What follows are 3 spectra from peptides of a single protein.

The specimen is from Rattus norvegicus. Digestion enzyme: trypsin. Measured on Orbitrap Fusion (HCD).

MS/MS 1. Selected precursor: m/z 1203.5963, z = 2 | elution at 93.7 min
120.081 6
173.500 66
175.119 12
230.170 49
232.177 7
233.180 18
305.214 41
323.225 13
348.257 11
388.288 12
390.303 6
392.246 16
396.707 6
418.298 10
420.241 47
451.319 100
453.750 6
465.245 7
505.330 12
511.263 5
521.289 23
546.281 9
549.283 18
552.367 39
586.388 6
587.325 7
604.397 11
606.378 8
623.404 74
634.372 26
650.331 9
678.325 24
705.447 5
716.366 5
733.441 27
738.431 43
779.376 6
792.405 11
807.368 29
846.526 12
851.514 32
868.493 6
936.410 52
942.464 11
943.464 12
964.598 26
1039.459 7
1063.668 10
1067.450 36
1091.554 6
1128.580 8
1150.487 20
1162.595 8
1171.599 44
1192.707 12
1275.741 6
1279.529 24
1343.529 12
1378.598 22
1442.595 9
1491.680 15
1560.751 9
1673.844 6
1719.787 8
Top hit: (+304.21)-DEEEEMM(+15.99)EVLLDATK(+304.21) (prob. 0.98)
Marked peaks: whole tag = 305.21 | a1 = 392.25 | b1 = 420.24 | y1 = 451.32 | a2 = 521.29 | b2 = 549.28 | y2 = 552.37 | y3-NH3 = 606.38 | y3 = 623.40 | a3 = 650.33 | b3 = 678.33 | y4 = 738.43 | a4 = 779.38 | b4 = 807.37 | y5 = 851.51 | b5 = 936.41 | y6 = 964.60 | a6 = 1039.46 | y7 = 1063.67 | b6 = 1067.45 | b7-CH4SO = 1150.49 | precursor-CH4SO^2 = 1171.60 | y8 = 1192.71 | y9-CH4SO = 1275.74 | b8-CH4SO = 1279.53 | b8 = 1343.53 | b9-CH4SO = 1378.60 | b9 = 1442.60 | b10-CH4SO = 1491.68 | b12-CH4SO = 1719.79

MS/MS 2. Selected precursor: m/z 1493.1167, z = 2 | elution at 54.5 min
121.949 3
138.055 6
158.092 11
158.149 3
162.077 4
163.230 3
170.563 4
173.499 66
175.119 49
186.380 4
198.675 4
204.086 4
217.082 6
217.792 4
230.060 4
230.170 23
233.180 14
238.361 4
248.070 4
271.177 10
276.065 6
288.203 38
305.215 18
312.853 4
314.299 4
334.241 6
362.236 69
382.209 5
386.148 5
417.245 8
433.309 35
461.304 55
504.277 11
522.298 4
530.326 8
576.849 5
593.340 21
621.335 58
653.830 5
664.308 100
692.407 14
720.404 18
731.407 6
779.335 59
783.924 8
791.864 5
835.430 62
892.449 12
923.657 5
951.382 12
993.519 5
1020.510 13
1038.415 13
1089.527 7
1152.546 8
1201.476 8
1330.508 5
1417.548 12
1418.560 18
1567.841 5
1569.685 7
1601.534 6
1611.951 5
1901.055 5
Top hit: (+304.21)-GVC(+57.02)VDGQC(+57.02)IC(+57.02)DSEYSGDDC(+57.02)SELR (prob. 0.99)
Marked peaks: y1-NH3 = 158.09 | y1 = 175.12 | int. SE = 217.08 | int. C(+57.02)S-H2O = 230.06 | int. C(+57.02)S = 248.07 | y2-NH3 = 271.18 | int. C(+57.02)D = 276.07 | y2 = 288.20 | whole tag = 305.22 | a1 = 334.24 | b1 = 362.24 | y3 = 417.25 | a2 = 433.31 | b2 = 461.30 | y4 = 504.28 | a3 = 593.34 | b3 = 621.34 | y5 = 664.31 | a4 = 692.41 | b4 = 720.40 | y6 = 779.34 | b5 = 835.43 | b6 = 892.45 | y8 = 951.38 | b7 = 1020.51 | y9 = 1038.42 | y10 = 1201.48 | y12 = 1417.55 | y12+i = 1418.56

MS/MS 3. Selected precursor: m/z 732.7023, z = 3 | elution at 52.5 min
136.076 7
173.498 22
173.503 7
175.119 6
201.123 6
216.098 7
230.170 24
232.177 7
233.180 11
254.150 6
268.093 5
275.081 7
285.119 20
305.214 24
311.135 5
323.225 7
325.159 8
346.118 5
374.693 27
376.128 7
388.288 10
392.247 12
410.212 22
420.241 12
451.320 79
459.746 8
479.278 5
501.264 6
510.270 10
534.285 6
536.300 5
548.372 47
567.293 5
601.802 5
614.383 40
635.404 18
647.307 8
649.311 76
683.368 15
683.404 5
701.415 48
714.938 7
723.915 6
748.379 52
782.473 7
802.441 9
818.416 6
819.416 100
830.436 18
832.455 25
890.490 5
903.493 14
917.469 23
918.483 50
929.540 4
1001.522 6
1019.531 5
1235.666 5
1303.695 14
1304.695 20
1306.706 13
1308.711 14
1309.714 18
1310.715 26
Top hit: (+304.21)-DNDVAVTNC(+57.02)AMSYK(+304.21) (prob. 0.99)
Marked peaks: imm. Y = 136.08 | int. VT = 201.12 | int. TN = 216.10 | int. NC(+57.02) = 275.08 | whole tag = 305.21 | int. NC(+57.02)A = 346.12 | int. TNC(+57.02) = 376.13 | a1 = 392.25 | b1 = 420.24 | y1 = 451.32 | b2 = 534.29 | y2 = 614.38 | b3 = 649.31 | y3-H2O = 683.40 | y3 = 701.42 | b4 = 748.38 | b5 = 819.42 | y4 = 832.46 | a6 = 890.49 | y5 = 903.49 | b6 = 918.48 | b7-H2O = 1001.52 | b7 = 1019.53

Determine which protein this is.
Tenascin-R (Tnr, Q05546).

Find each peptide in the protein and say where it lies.
GVCVDGQCICDSEYSGDDCSELR (212-234), DEEEEMMEVLLDATK (811-825), DNDVAVTNCAMSYK (1280-1293).

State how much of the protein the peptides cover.
Covered residues: 52/1356 (4%).